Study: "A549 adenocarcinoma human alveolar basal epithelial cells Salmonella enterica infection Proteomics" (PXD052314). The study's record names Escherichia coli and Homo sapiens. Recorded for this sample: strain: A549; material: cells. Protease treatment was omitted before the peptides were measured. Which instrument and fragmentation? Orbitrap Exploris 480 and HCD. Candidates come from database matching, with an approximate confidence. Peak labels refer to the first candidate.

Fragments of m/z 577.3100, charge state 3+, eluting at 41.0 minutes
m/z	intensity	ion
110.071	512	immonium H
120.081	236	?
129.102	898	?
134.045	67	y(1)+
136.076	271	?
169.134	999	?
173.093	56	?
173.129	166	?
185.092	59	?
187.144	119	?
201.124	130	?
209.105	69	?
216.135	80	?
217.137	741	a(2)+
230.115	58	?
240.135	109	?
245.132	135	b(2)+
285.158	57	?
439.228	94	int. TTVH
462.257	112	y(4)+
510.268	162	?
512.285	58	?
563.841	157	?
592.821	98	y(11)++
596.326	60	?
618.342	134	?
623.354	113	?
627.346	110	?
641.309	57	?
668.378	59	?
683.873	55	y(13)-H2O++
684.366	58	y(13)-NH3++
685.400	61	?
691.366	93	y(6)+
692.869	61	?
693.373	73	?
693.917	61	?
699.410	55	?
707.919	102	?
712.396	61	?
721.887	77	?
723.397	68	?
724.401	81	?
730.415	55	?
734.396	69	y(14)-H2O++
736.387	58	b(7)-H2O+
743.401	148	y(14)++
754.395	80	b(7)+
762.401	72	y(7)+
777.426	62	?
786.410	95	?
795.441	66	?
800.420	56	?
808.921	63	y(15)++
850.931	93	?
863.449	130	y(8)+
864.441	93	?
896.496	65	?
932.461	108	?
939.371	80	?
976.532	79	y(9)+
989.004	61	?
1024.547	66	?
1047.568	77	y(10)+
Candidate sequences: {"LMTTVHAITATQKTVD": "99%"}
Modified residues: none | Elemental formula: C74H128N20O25S | Error: +0.1 ppm | Share of listed intensity explained: 32% | Precursor neutral mass: 1728.908 Da